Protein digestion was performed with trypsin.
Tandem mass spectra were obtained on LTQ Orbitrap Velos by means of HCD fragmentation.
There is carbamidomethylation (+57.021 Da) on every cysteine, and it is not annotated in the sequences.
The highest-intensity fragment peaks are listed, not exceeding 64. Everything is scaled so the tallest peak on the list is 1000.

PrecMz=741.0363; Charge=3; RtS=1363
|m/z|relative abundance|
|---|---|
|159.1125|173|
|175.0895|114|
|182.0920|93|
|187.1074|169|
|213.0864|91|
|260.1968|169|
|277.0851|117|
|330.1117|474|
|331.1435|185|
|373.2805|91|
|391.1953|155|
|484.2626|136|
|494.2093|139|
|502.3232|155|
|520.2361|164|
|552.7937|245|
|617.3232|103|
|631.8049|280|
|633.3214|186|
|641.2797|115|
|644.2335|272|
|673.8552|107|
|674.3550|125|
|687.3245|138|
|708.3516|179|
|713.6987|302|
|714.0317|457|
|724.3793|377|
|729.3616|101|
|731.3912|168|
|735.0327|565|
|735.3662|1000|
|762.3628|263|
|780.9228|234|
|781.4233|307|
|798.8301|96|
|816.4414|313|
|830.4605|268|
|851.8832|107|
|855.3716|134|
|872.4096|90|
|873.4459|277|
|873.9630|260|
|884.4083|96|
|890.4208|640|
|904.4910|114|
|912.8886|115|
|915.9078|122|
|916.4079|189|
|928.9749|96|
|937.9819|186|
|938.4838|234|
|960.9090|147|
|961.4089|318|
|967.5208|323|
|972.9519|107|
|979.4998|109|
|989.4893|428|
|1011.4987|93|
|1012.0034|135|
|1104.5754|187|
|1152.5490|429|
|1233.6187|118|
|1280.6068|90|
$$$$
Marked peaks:
182.0920	b2-18
260.1968	y2
277.0851	internal M[Oxidation]E
330.1117	b3-17
373.2805	y3
484.2626	y8^2
502.3232	y4
552.7937	y9^2
644.2335	b6-17
673.8552	y11^2
674.3550	y11^2 M+1
724.3793	y12^2
731.3912	y6
735.0327	p-18^3
735.3662	p-18^3 M+1
780.9228	y13^2
781.4233	y13^2 M+1
816.4414	y14^2
830.4605	y7
851.8832	b15-17^2
915.9078	b16-18^2
916.4079	b16-18^2 M+1
928.9749	y16-18^2
937.9819	y16^2
938.4838	y16^2 M+1
967.5208	y8
979.4998	y17-64^2
1011.4987	y17^2
1012.0034	y17^2 M+1
1104.5754	y9
1233.6187	y10
Match: QAM[Oxidation]ENALTIEHHVNDELLK - 0.99
Monoisotopic mass: 2220.0845 Da
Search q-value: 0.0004
Measured neutral mass: 2220.087 Da